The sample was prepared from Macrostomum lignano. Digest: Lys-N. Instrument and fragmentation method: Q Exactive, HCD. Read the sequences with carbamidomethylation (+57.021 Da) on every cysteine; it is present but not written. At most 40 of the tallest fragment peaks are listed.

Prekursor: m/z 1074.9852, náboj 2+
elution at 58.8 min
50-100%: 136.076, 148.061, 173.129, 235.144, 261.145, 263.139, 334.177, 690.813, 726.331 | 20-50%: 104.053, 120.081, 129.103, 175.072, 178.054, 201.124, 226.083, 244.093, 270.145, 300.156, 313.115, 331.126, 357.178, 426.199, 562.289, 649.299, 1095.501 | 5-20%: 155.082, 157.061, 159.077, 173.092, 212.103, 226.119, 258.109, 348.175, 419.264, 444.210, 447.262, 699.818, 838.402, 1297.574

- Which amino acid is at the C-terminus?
  Glutamate, symbol E.

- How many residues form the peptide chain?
  20 residues in total.

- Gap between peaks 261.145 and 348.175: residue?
  A gap of 87.030 fits serine (S), residue mass 87.032.

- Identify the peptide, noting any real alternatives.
  YVALDFEQEMATAASSSSLE
Match confidence: high, 99%

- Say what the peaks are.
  [(104.053, "imm(M)"), (120.081, "imm(F)"), (136.076, "imm(Y)"), (148.061, "y1+"), (155.082, "int(AT-H2O)"), (157.061, "int(SS-H2O)"), (159.077, "int(AS)"), (173.092, "int(AT)"), (173.129, "int(SL-CO)"), (175.072, "int(SS)"), (201.124, "int(SL)"), (235.144, "a2+"), (258.109, "int(EQ)"), (261.145, "y2+"), (263.139, "b2+"), (300.156, "int(ALD)"), (334.177, "b3+"), (348.175, "y3+"), (419.264, "a4+"), (447.262, "b4+"), (562.289, "b5+"), (838.402, "b7+"), (1095.501, "b9+"), (1297.574, "b11+")]

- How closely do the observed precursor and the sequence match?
  The error is -0.5 ppm relative to the theoretical m/z of 1074.9857.

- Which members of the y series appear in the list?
  y1, y2 and y3.